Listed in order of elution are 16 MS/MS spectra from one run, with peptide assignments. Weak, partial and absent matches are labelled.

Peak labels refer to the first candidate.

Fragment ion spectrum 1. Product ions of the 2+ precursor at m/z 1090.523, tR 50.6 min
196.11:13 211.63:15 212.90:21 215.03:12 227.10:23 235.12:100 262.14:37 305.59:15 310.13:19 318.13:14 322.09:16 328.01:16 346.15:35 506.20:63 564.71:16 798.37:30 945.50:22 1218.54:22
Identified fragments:
- y2, 262.14
- y4, 506.20
- y10, 1218.54
- b2, 235.12
- b3-H2O, 346.15
- internal PE, 227.10
Peptide candidates:
  HPETGEVLVNENELIDEDK: 60%
Neutral mass: 2179.031 Da

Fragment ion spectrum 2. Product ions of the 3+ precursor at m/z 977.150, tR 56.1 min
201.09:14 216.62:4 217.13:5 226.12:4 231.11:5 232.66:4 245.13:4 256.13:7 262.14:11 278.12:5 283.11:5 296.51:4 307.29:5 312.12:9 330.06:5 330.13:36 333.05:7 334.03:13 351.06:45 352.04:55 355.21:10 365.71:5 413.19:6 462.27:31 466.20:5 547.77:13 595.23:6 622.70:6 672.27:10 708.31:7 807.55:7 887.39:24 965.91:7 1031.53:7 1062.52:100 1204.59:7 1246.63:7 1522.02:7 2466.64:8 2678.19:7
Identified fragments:
- y3, 355.21
- y9, 1062.52
- y11, 1246.63
- b2, 201.09
- b3, 330.13
- b3-H2O, 312.12
- internal PTG, 256.13
- internal EQHA, 466.20
- internal PHC(+57.02)EAI, 708.31
Peptide candidates:
  EAEFPTGIM(+15.99)LEQHAIAIPHC(+57.02)EAIHAK: 60%
Neutral mass: 2928.428 Da

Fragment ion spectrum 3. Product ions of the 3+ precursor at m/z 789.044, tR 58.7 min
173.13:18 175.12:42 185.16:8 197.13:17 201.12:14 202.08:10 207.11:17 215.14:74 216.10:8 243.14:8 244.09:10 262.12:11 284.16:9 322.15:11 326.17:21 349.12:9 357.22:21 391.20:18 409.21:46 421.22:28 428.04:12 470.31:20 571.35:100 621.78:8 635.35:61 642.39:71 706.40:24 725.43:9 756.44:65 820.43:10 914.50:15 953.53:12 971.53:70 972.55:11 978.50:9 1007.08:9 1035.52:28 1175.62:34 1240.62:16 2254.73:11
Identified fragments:
- y1, 175.12
- y2, 322.15
- y3, 421.22
- y5, 635.35
- y6, 706.40
- y7, 820.43
- y9, 978.50
- y10, 1035.52
- b2, 243.14
- y3-CH4SO, 357.22
- y4-CH4SO, 470.31
- y5-CH4SO, 571.35
- y6-CH4SO, 642.39
- y7-CH4SO, 756.44
- y10-CH4SO, 971.53
- y12-CH4SO, 1175.62
- b3-H2O, 326.17
- a2, 215.14
- internal GGT, 216.10
- internal GFG, 262.12
- internal M(+15.99)SN, 349.12
Peptide candidates:
  ELTTVM(+15.99)SNSFGFGGTNATLVM(+15.99)R: 90%
PTMs: oxidation on M6 and oxidation on M21; Calculated monoisotopic mass: 2364.1090 Da; Neutral mass: 2364.110 Da

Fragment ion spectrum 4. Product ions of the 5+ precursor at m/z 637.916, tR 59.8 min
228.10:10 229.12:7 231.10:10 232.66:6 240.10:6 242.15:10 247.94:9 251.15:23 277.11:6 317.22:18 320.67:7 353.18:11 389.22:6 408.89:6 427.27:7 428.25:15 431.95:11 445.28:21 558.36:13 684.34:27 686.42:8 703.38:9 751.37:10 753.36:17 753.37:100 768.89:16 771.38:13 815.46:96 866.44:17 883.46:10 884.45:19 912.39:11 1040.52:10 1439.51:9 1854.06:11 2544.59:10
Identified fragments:
- y3, 317.22
- y4, 445.28
- y5, 558.36
- y6, 686.42
- y7, 815.46
- b2, 251.15
- b6, 684.34
- b7, 771.38
- b8, 884.45
- y4-H2O, 427.27
- y4-NH3, 428.25
- b7-H2O, 753.37
- b8-H2O, 866.44
- b10-H2O, 1040.52
- internal VE, 229.12
- internal QI, 242.15
Peptide candidates:
  IHGVNYSISSAC(+57.02)ATSAHC(+57.02)IGNAVEQIQLGK: 90%
PTMs: carbamidomethylation on C12 and carbamidomethylation on C18; Calculated monoisotopic mass: 3184.5394 Da; Neutral mass: 3184.544 Da

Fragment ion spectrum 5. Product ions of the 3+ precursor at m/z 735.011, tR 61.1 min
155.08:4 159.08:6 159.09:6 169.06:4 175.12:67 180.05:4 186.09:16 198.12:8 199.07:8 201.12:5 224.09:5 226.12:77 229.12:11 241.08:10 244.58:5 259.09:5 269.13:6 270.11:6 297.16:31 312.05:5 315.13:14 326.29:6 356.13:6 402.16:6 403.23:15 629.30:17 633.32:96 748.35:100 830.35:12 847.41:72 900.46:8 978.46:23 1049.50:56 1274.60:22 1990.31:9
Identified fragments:
- y1, 175.12
- y3, 403.23
- y5, 633.32
- y6, 748.35
- y7, 847.41
- y8, 978.46
- y9, 1049.50
- y11, 1274.60
- b2, 159.08
- b4, 402.16
- b8, 830.35
- y11-NH3 2+, 629.30
- b3-H2O, 270.11
- internal NA, 186.09
- internal PQ-CO, 198.12
- internal ID-CO, 201.12
- internal PQ, 226.12
- internal ID, 229.12
- internal PQA, 297.16
- internal ENA, 315.13
Peptide candidates:
  ASENAEIDVPQAMVDTELDR: 99%
PTMs: none; Calculated monoisotopic mass: 2202.0110 Da; Neutral mass: 2202.011 Da

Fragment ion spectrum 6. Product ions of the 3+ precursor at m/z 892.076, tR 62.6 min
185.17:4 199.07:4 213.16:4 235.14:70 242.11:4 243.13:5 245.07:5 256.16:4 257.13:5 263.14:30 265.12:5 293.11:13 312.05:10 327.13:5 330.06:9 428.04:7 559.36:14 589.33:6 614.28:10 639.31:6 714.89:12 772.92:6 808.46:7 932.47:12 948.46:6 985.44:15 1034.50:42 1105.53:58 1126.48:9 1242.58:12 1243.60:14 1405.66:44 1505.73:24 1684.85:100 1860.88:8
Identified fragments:
- y8, 1034.50
- y9, 1105.53
- y10, 1242.58
- y11, 1405.66
- b2, 263.14
- a2, 235.14
- internal GVV, 256.16
- internal YE-CO, 265.12
- internal YE, 293.11
Peptide candidates:
  VYYEDTDAGGVVYHASYVAFYER: 60%
Neutral mass: 2673.206 Da

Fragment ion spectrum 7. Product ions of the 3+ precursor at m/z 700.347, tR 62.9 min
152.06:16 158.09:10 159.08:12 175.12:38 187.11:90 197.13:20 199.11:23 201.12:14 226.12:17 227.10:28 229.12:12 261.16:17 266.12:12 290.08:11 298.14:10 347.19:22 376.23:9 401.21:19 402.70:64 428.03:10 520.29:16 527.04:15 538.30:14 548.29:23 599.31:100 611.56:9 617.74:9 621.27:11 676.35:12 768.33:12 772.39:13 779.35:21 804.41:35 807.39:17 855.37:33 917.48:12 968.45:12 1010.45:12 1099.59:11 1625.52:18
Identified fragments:
- y2, 261.16
- y5, 621.27
- y6, 768.33
- y7, 855.37
- y8, 968.45
- a2, 187.11
- internal PEA, 298.14
- internal PEALH, 548.29
Peptide candidates:
  DVPEALHQQILSFC(+57.02)EANK: 90%
PTMs: carbamidomethylation on C14; Calculated monoisotopic mass: 2098.0153 Da; Neutral mass: 2098.019 Da

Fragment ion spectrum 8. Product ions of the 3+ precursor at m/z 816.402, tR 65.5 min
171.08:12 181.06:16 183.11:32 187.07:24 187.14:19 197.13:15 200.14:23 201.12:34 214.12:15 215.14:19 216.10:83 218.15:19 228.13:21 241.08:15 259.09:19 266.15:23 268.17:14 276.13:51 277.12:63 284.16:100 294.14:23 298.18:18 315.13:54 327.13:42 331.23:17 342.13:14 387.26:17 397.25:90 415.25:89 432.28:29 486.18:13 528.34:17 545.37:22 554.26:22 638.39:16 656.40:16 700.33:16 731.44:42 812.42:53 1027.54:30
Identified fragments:
- y2, 218.15
- y3, 331.23
- y4, 432.28
- y5, 545.37
- y6, 731.44
- b2, 187.07
- b3, 315.13
- y2-H2O, 200.14
- y2-NH3, 201.12
- y4-NH3, 415.25
- y5-NH3, 528.34
Peptide candidates:
  GEQVVNIGSQDM(+15.99)NDNVWLTLAK: 90%
PTMs: oxidation on M12; Calculated monoisotopic mass: 2446.1798 Da; Neutral mass: 2446.184 Da

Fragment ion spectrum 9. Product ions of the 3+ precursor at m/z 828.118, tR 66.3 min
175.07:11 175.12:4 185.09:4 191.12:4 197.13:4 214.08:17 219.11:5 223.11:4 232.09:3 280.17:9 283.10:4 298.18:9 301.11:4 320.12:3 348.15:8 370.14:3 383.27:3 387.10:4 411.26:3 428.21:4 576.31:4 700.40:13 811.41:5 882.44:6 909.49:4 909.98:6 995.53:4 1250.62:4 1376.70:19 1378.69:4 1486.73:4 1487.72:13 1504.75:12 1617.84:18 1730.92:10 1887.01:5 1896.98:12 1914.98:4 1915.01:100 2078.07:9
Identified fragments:
- y1, 175.12
- y6, 576.31
Peptide candidates:
  QILRQQAGVDIGNTIIADGSGLSR: 60%
Neutral mass: 2481.332 Da

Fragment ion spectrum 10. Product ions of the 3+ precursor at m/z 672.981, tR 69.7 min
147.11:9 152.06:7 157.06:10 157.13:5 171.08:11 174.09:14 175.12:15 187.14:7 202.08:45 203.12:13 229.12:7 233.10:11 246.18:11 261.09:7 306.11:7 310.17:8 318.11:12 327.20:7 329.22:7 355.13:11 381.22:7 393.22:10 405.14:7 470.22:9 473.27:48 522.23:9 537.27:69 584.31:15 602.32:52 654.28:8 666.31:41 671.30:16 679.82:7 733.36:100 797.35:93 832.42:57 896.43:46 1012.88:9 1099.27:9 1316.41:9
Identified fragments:
- y1, 147.11
- y2, 246.18
- y3, 393.22
- y5, 537.27
- y6, 666.31
- y7, 797.35
- y8, 896.43
- b2, 202.08
- y3-CH4SO, 329.22
- y5-CH4SO, 473.27
- y6-CH4SO, 602.32
- y7-CH4SO, 733.36
- y8-CH4SO, 832.42
- b7-H2O, 671.30
- a2, 174.09
- internal ID, 229.12
- internal TM, 233.10
- internal ME, 261.09
- internal MEG, 318.11
Peptide candidates:
  NSSTIDALSTMVMEGSM(+15.99)VK: 90%
PTMs: oxidation on M17; Calculated monoisotopic mass: 2015.9214 Da; Neutral mass: 2015.921 Da

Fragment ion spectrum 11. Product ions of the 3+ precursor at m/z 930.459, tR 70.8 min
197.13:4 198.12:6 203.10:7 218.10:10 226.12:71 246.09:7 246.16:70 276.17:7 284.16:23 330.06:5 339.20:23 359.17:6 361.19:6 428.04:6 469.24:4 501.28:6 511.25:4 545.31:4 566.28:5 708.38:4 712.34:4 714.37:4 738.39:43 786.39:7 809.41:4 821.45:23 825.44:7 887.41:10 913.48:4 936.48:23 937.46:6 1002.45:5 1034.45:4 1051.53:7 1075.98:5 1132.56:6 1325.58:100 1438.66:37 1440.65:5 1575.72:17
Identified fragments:
- y2, 246.16
- y3, 361.19
- y5, 545.31
- y6, 708.38
- y7, 821.45
- y8, 936.48
- y12, 1325.58
- y13, 1438.66
- y14, 1575.72
- b2, 203.10
- b3-H2O, 284.16
- internal VP, 197.13
- internal PQ-CO, 198.12
- internal PQ, 226.12
- internal PQI, 339.20
Peptide candidates:
  TTVPQIFIDAQHIGGC(+57.02)DDLYALDAR: 90%
PTMs: carbamidomethylation on C16; Calculated monoisotopic mass: 2788.3490 Da; Neutral mass: 2788.355 Da

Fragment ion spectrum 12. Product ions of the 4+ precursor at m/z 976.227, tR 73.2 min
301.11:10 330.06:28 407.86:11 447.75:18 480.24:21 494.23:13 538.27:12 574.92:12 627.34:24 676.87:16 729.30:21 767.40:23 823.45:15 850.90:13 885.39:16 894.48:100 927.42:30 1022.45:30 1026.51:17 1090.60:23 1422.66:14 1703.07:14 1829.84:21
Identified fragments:
- y7, 729.30
- y9, 885.39
- y10, 1022.45
- y14, 1422.66
- b8, 823.45
- b9, 894.48
- b9 2+, 447.75
- b11, 1090.60
- b12 2+, 627.34
- b13 2+, 676.87
- y5-H2O, 494.23
Peptide candidates:
  RAGQPAELAPVYVYLASQESSYVTAEVHGVC(+57.02)GGEHLG: 90%
PTMs: carbamidomethylation on C31; Calculated monoisotopic mass: 3900.8741 Da; Neutral mass: 3900.879 Da

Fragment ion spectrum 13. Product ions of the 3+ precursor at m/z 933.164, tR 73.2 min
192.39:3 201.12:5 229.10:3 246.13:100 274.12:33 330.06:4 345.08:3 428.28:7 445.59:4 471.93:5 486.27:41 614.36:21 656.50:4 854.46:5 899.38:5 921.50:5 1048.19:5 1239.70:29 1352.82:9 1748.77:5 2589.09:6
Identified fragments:
- y4, 486.27
- y5, 614.36
- y11, 1239.70
- y12, 1352.82
- b2, 274.12
- a2, 246.13
- internal LS, 201.12
Peptide candidates:
  C(+57.02)IVDSSGEALSAALAIGNIELVKPNQK: 60%
Neutral mass: 2796.470 Da

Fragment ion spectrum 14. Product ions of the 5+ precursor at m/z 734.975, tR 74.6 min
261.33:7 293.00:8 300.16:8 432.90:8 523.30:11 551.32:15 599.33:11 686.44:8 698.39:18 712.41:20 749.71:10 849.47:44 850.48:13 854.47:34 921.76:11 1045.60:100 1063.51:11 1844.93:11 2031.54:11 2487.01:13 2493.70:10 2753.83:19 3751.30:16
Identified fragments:
- y5, 599.33
- y6, 712.41
- y7, 849.47
- y9, 1045.60
- y9 2+, 523.30
- internal LAD, 300.16
Peptide candidates:
  GFEEIC(+57.02)HALADIATTHQDIQIVYPVHLNPNVR: 60%
Neutral mass: 3669.839 Da

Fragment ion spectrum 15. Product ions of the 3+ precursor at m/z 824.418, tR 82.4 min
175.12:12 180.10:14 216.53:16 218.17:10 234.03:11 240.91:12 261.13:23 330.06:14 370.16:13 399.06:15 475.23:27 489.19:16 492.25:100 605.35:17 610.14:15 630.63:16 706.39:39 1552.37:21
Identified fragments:
- y1, 175.12
- y4, 492.25
- y5, 605.35
- y6, 706.39
- b2, 261.13
- y4-NH3, 475.23
Peptide candidates:
  LM(+15.99)EQITTSDELIDFLTLPGYR: 90%
PTMs: oxidation on M2; Calculated monoisotopic mass: 2470.2301 Da; Neutral mass: 2470.232 Da

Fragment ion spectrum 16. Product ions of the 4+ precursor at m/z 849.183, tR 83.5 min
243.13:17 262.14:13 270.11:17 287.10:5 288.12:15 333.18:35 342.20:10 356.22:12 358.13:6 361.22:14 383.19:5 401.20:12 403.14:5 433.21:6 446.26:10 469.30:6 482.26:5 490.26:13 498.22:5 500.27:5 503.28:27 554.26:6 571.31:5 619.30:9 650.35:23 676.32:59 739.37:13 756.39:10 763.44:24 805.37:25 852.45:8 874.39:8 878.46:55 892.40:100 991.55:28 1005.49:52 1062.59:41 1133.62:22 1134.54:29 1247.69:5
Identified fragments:
- y2, 262.14
- y3, 333.18
- y4, 446.26
- y5, 503.28
- y6, 650.35
- y7, 763.44
- y8, 878.46
- y9, 991.55
- y10, 1062.59
- y11, 1133.62
- b3, 288.12
- b4, 401.20
- b5, 500.27
- b6, 571.31
- b8, 756.39
- b3-H2O, 270.11
- b4-H2O, 383.19
- b5-H2O, 482.26
- b8-NH3, 739.37
- b9-NH3, 852.45
- internal EI, 243.13
- internal GGGD, 287.10
- internal EIV, 342.20
- internal ADSE, 403.14
- internal DLFG, 433.21
Peptide candidates:
  GTEIVANAIADSEAFSIAGGGDTLAAIDLFGIADK: 90%
PTMs: none; Calculated monoisotopic mass: 3392.6987 Da; Neutral mass: 3392.703 Da

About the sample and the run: The sample: organism: Bacillus sp. Enzyme used for proteolysis: trypsin.